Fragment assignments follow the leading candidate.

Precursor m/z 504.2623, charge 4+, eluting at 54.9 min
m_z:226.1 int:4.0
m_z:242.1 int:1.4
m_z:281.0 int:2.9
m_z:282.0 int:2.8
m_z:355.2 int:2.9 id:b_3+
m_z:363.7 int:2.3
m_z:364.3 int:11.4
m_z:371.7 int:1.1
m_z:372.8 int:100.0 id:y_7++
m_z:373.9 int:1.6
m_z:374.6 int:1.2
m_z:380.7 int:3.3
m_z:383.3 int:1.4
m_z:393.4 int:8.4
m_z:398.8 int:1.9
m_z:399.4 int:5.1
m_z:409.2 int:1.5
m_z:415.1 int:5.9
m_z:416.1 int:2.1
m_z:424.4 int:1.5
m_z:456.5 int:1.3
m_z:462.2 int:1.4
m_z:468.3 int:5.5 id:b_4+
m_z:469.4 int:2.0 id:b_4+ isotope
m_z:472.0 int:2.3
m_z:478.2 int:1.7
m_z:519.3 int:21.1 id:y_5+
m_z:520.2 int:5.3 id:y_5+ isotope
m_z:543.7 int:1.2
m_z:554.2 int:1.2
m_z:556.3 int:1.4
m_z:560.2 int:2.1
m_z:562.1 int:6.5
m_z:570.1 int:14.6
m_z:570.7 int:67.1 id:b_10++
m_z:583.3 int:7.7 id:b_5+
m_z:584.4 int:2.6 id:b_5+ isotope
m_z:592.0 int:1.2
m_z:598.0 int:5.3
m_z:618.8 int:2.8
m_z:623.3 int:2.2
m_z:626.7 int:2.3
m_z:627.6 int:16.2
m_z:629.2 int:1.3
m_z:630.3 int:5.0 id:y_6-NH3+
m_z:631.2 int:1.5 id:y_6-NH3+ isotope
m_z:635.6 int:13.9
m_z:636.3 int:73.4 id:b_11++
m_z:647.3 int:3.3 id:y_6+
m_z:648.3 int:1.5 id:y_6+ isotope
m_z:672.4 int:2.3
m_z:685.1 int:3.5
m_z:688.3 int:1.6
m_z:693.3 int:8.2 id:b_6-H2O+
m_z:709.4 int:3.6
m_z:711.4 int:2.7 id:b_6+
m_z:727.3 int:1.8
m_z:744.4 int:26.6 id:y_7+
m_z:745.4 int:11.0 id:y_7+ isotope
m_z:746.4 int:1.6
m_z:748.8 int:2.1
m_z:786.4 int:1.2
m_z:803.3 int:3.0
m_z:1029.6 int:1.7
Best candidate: LKILDQKGNEMPQGKEGE - confident
PTMs: none | Elemental formula: C85H144N24O30S | Calculated monoisotopic mass: 2013.0201 Da | Explained intensity: 68% | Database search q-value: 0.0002 | Source protein: Oxalate--CoA ligase (pcs60, O74976) | Position in protein: 338-355 | Precursor neutral mass: 2013.020 Da | Order not shown by the fragments: L1-I3, K7-E10, G14-E18

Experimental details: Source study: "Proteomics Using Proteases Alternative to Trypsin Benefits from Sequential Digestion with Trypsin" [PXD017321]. The origin of the sample is Schizosaccharomyces pombe OY26. Sample details: strain: oy26; material: whole cell lysate; extract: in-gel digest with GluC. The peptides result from digestion with Glu-C. Instrument and fragmentation method: LTQ Orbitrap Elite, CID. Fragment m/z values are accurate only to about 0.5.